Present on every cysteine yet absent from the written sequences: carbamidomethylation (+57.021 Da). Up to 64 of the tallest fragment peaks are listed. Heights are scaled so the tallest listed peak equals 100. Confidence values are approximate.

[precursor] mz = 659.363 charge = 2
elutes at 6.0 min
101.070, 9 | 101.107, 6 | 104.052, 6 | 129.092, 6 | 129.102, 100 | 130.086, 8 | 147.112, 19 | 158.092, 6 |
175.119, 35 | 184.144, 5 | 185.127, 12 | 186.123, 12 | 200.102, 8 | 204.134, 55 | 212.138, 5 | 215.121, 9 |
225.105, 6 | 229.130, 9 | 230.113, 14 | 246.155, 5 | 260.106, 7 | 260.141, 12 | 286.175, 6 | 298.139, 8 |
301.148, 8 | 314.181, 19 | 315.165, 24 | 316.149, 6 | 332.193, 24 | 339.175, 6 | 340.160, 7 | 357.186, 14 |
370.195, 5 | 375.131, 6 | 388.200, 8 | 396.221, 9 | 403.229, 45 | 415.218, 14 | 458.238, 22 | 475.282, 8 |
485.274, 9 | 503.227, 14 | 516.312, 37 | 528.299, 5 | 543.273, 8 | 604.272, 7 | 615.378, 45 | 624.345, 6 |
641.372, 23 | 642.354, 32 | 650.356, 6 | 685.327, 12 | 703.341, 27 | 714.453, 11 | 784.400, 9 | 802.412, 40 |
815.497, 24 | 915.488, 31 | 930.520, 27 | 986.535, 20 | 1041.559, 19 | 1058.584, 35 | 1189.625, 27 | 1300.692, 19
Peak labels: 147.112 (y1); 204.134 (y2); 332.193 (y3); 403.229 (y4); 516.312 (y5); 615.378 (y6); 714.453 (y7); 815.497 (y8); 930.520 (y9); 1058.584 (y10); 1189.625 (y11); 260.141 (b2); 388.200 (b3); 503.227 (b4); 604.272 (b5); 703.341 (b6); 802.412 (b7); 915.488 (b8); 986.535 (b9); 129.102 (y1-H2O); 130.086 (y1-NH3); 186.123 (y2-H2O); 314.181 (y3-H2O); 315.165 (y3-NH3); 1041.559 (y10-NH3); 370.195 (b3-H2O); 685.327 (b6-H2O); 784.400 (b7-H2O); 101.107 (a1); 650.356 (p-H2O++); 185.127 (internal-LA); 200.102 (internal-AQ); 260.106 (internal-MQ); 298.139 (internal-DTV-H2O); 316.149 (internal-DTV); 375.131 (internal-MQD); 415.218 (internal-DTVV); 101.070 (imm. Q); 104.052 (imm. M)
Best match: KMQDTVVLAQGK
Confidence: 0.99
Other candidates: n/a
Chemical formula: C56H100N16O18S
Theoretical neutral mass: 1316.7122 Da
Matched intensity: 74%
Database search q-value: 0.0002
Observed mass: 1316.711 Da
Residues the ladder does not order: none

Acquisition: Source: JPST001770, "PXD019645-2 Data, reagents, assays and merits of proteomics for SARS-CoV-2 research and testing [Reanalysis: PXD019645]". The protein sample was treated with trypsin for digestion. The data come from Orbitrap Fusion Lumos.